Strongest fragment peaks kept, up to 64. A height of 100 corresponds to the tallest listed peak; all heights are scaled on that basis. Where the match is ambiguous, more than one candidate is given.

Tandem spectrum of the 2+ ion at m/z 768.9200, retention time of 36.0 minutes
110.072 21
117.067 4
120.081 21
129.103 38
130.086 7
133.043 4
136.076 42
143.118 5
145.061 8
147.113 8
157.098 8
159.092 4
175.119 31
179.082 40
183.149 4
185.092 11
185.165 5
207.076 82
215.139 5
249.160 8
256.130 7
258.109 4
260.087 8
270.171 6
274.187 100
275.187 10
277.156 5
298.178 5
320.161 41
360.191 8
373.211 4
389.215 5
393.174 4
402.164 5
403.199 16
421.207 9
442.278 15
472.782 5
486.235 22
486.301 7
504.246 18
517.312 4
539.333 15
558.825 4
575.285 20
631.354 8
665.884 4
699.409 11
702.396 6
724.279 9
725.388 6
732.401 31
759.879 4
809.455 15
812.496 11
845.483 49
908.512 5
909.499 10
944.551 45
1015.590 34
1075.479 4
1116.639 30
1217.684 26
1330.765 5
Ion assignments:
y1 +R: 175.119
y2 +V: 274.187
y3 +D: 389.215
y4 +K: 517.312
y5 +N: 631.354
y6 +T: 732.401
y7 +I: 845.483
y8 +V: 944.551
y8++: 472.782
y9 +A: 1015.590
y10 +T: 1116.639
y10++: 558.825
y11 +T: 1217.684
y12 +L: 1330.765
y12++: 665.884
b1 +[Carbamyl]-Y: 207.076
b2 +L: 320.161
b3 +T: 421.207
b3-H2O: 403.199
b4-H2O: 504.246
b5-H2O: 575.285
a1: 179.082
LT internal: 215.139
TTAV internal: 373.211
imm(Y): 136.076
Putative peptide: [Carbamyl]-YLTTAVITNKDVR 99%
PTMs: carbamylation on the N-terminus
Explained intensity: 65%
Bond coverage: 12 of 12
Protein: Eukaryotic translation initiation factor 3 subunit E (EIF3E, P60228)
Residues: 256-268
Observed mass: 1535.825 Da
Order not fixed by the main ion series: none

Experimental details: The sample originates from Homo sapiens. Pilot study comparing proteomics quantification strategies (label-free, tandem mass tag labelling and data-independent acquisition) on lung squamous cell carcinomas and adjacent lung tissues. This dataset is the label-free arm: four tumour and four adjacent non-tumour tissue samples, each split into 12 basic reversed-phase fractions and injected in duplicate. The sample: material: lung tissue; clinical group: lung squamous cell carcinoma tumor; method: label-free LC-MS/MS, Q Exactive, basic reversed-phase fractionation; fraction: bRPLC fraction 12. enzyme=trypsin. For these spectra the fragmentation method was HCD.